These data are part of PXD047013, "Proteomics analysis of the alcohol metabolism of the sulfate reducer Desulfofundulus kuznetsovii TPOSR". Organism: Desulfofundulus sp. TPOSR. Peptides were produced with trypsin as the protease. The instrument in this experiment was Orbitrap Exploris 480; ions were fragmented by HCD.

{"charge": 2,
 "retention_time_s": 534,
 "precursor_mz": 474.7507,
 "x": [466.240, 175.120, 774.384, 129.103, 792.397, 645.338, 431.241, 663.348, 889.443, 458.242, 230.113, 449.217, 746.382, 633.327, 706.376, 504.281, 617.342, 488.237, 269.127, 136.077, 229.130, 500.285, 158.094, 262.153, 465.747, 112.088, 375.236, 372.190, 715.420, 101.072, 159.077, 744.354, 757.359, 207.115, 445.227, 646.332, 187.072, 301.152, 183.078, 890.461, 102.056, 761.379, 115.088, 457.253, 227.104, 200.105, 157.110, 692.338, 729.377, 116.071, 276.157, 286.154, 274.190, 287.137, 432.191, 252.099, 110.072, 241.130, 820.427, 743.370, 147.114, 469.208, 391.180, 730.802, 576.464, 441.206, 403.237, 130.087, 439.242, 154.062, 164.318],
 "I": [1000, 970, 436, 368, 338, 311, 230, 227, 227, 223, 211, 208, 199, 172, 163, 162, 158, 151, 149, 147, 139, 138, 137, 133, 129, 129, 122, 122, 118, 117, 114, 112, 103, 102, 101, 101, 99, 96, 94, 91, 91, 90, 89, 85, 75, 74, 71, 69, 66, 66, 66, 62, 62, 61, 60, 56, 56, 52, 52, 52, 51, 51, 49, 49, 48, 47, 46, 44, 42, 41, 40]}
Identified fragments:
y_1 +R	175.120
y_3 +VE	403.237
y_4 +P	500.285
y_5 +Y	663.348
y_6 +E	792.397
b_2 +RE	286.154
b_3 +Y	449.217
b_5 +PV	645.338
b_6 +E	774.384
y_1-H2O	157.110
y_1-NH3	158.094
y_2-NH3	287.137
y_5-NH3	646.332
b_2-NH3	269.127
b_3-NH3	432.191
b_6-NH3	757.359
a_5	617.342
a_6	746.382
parent-H2O++	465.747
parent-NH3++	466.240
Imm-E	102.056
Imm-R-NH3	112.088
Imm-Y	136.077
Possible sequences:
* REYPVER: 0.99
Mods: none | Formula: C41H65N13O13 | Calculated mass: 947.4825 Da | Cleavages seen: 6 of 6 | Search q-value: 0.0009 | Termini: one end was not made by the enzyme